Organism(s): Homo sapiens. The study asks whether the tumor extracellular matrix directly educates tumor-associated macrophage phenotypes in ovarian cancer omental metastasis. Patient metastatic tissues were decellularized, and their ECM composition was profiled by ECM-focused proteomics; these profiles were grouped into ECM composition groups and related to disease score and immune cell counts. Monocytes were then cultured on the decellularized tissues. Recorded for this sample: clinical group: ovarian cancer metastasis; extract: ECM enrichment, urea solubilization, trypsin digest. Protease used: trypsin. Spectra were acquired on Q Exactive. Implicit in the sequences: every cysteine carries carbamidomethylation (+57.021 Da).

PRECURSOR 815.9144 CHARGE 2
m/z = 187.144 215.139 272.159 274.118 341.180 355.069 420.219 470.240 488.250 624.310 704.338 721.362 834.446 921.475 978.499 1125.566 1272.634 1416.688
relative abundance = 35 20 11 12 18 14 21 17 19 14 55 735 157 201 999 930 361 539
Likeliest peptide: TLGSFFGSLPGFSSAR 99%
PTMs: none; Formula: C75H111N19O22; Calculated monoisotopic mass: 1629.8151 Da; Share of listed intensity explained: 99%; Bond coverage: 10 of 15; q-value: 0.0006; From protein: Perilipin-4 (PLIN4, Q96Q06); Residues: 18-33; Taxon: Homo sapiens; Order not shown by the fragments: T1-L2, G11-F12, S13-R16
Identified fragments:
187.144  a2
215.139  b2
272.159  b3
341.180  b4-H2O
420.219  y4
488.250  b5-H2O
624.310  y6
704.338  y7-NH3
721.362  y7
834.446  y8
921.475  y9
978.499  y10
1125.566  y11
1272.634  y12
1416.688  y14